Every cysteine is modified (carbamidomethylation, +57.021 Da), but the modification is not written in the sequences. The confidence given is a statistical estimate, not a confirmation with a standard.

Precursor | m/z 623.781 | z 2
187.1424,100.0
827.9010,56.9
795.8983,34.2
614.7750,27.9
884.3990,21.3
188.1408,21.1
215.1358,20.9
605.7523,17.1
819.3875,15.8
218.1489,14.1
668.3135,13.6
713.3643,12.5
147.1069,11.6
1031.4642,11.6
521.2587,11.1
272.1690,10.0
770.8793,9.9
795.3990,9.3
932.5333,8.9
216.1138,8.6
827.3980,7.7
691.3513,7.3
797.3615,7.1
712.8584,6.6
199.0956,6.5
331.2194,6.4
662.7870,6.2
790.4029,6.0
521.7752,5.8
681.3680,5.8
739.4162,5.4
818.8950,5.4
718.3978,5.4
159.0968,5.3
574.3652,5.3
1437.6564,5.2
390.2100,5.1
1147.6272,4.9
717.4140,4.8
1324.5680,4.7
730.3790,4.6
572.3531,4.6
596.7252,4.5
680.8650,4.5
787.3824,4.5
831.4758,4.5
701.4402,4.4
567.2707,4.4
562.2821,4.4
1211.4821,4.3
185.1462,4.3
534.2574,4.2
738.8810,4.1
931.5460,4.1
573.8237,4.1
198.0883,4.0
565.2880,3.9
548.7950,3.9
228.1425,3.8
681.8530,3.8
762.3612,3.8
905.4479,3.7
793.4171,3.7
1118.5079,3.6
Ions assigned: 614.78 prec-H2O²⁺ | 884.40 y7 | 668.31 y5 | 1031.46 y8 | 521.26 y4 | 797.36 y6 | 390.21 y3 | 198.09 b2-H2O | 1118.51 y9
Match: QSFSEFMSQR (confident)
PTMs: none | Theoretical neutral mass: 1245.5448 Da | Source protein: WW domain protein (TGME49_306220, A0A125YQ80) | Position in protein: 230-239 | Species: Toxoplasma gondii | Stretches of unproven order: S8-R10

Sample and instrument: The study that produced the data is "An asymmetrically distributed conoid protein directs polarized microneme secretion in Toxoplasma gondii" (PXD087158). Biological source: Toxoplasma gondii ME49. Proximity-labelling proteomics in Toxoplasma gondii to map protein neighbourhoods of the inner conoid. CF5-TurboID samples were compared with cytosolic TurboID controls, and N- and C-terminal ICAT TurboID fusions were compared with matching controls, with two to three biological replicates each. Experimental condition: extract: streptavidin enrichment of biotinylated proteins, in-gel tryptic digest. The peptides come from proteins digested with trypsin.